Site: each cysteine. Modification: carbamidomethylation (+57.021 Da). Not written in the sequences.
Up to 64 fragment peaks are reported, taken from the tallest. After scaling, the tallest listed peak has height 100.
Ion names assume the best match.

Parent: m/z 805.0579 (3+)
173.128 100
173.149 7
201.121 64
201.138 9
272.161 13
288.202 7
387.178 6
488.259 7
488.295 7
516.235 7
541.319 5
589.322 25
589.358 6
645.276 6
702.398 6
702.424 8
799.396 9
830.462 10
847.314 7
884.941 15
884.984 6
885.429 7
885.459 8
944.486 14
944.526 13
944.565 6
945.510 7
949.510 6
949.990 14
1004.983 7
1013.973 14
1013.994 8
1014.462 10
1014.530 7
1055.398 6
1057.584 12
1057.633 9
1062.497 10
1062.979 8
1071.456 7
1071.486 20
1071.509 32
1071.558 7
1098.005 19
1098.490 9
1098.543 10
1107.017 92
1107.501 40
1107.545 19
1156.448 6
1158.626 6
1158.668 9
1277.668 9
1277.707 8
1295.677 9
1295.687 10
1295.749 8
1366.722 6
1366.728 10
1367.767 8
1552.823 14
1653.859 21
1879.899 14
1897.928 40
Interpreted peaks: 173.13 a2, 1107.02 y19^2+, 201.12 b2, 1107.50 y19^2+ M+1, 1897.93 y16, 1071.51 y18^2+, 589.32 y5, 1653.86 y14, 1098.01 y19-18^2+, 884.94 y15^2+, 1552.82 y13, 1879.90 y16-18, 272.16 b3, 944.53 y8, 1057.58 y9, 1062.50 y18-18^2+, 1366.73 y12, 1295.69 y11, 830.46 y7, 1158.67 y10, 1098.49 y19-17^2+, 799.40 precursor-17^3+, 1062.98 y18-17^2+, 702.42 y6, 1013.99 y17^2+, 1277.71 y11-18, 288.20 y2, 885.43 y15^2+ M+1, 488.30 y4, 1004.98 y17-18^2+, 516.24 b5, 949.51 y16^2+, 387.18 b4, 645.28 b6
What it could be:
1) SLADEEDTWAHTINQLTAELR, 0.99
Modifications: none | Molecular formula: C103H161N29O38 | Share of listed intensity explained: 72% | Protein: DUF4139 domain-containing protein (T265_14322, A0A074ZNH4) | Taxon: Opisthorchis viverrini

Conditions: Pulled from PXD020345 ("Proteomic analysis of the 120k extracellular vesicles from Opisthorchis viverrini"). Organism of origin: Opisthorchis viverrini. The study characterises the proteome of purified 120k extracellular vesicles secreted by adult Opisthorchis viverrini liver flukes. The vesicles were split by sequential extraction into surface peptides released by trypsin shaving, intravesicular cargo proteins and membrane proteins. Cargo and membrane proteins were each run on a gel and cut into five slices. Vesicles from adult fluke culture medium purified by ultracentrifugation and an iodixanol gradient; trypsin shaving, sonication cargo release, Triton/SDS membrane solubilisation; in-gel digestion (5 slices); Eksigent nanoLC C18, TripleTOF 6600, positive mode, information-dependent acquisition. Recorded for this sample: material: 120k extracellular vesicles from adult worm excretory/secretory products; medium: RPMI 1640 with 1% glucose; extract: intravesicular cargo proteins (sonication release); fraction: gel slice 5. Proteolytic enzyme: trypsin. The instrument in this experiment was TripleTOF 6600.